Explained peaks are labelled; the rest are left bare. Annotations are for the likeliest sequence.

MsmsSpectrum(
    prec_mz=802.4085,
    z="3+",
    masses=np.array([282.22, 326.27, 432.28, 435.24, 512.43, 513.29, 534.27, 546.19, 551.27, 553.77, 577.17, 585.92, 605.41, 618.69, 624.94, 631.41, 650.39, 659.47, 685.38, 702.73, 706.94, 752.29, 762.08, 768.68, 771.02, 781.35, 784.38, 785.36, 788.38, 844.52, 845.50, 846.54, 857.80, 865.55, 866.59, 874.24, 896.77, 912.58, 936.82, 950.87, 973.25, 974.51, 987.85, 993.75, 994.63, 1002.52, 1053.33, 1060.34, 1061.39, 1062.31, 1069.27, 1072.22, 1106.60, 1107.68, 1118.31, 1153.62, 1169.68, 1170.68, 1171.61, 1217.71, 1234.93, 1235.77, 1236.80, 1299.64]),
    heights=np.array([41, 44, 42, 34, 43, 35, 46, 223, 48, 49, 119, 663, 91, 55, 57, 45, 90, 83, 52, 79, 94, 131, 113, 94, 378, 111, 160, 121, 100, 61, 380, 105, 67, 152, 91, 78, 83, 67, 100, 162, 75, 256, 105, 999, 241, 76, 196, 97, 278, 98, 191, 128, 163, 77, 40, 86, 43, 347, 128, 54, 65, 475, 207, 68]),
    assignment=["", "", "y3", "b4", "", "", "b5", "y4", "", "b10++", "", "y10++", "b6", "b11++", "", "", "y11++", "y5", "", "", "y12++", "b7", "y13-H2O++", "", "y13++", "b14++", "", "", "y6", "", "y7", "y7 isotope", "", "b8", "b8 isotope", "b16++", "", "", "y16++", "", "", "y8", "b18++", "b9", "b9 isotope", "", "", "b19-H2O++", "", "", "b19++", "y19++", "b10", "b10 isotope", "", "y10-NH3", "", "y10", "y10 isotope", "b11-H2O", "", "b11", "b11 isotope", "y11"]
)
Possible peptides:
- YVGDVAFLQIEPVEGELNYNK[+8.0142] - very strong
Modifications: a heavy SILAC label on K21 | Formula: C104[13C]6H165N23[15N]2O35 | Monoisotopic mass: 2404.2042 Da | Bonds covered: 16 of 20 | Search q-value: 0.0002 | Source protein: Uncharacterized protein (NWMN_1635, A0A0H3KDC8) | Protein positions: 9-29 | Taxon: Staphylococcus aureus | Neutral mass: 2404.204 Da

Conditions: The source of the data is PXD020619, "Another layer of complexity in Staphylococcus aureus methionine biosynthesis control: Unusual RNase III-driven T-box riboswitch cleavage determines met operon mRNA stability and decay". Origin (species): Staphylococcus aureus subsp. aureus str. Newman. Protease for the digest: trypsin. Fragment masses are of low resolution, good to about 0.5 m/z.